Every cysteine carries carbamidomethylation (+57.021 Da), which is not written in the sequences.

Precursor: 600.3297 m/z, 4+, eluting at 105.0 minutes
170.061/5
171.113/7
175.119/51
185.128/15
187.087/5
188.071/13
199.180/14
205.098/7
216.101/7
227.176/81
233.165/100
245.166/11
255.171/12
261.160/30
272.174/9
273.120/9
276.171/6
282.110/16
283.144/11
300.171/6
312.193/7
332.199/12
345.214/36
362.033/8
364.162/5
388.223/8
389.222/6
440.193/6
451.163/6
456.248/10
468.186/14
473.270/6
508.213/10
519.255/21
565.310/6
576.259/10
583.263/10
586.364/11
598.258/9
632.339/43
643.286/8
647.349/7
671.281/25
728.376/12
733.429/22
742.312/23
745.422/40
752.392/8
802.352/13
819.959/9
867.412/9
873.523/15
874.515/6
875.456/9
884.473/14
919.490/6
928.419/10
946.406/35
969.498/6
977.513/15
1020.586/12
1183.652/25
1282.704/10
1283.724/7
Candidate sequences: {"FIALWENNKVYFKILNTER": "99%"}
Mods: none; Calculated monoisotopic mass: 2397.2845 Da; Precursor mass error: +2.2 ppm; Share of listed intensity explained: 53%; Order taken from the database: F1-I2, N7-K9, N16-E18
Assigned peaks: 175.119 [y1] | 185.128 [IA internal] | 199.180 [IL-28 internal] | 216.101 [NT internal] | 227.176 [IL internal] | 233.165 [a2] | 261.160 [b2] | 272.174 [LW-28 internal] | 276.171 [FK internal] | 300.171 [LW internal] | 332.199 [b3] | 519.255 [y4] | 632.339 [y5] | 745.422 [y6] | 819.959 [y13(2+)] | 873.523 [y7] | 884.473 [y14(2+)] | 977.513 [y15(2+)] | 1020.586 [y8] | 1183.652 [y9] | 1282.704 [y10]

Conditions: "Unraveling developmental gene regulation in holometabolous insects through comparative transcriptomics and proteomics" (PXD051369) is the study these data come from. Taxonomy: Bombyx mori. Developmental time course of the silkworm Bombyx mori covering egg, larval, pupal and adult stages, profiled by paired proteomics and 3' RNA-seq from the same whole-animal samples. Five pooled replicates per timepoint were measured by label-free single-shot proteomics to characterise stage-specific protein dynamics and compare them with transcripts and with Drosophila melanogaster. Conditions of this sample: material: whole animal; time: egg, freshly laid (white); stage: egg. Cleaved with trypsin. The measurements used Orbitrap Exploris 480 as the mass spectrometer and HCD for fragmentation.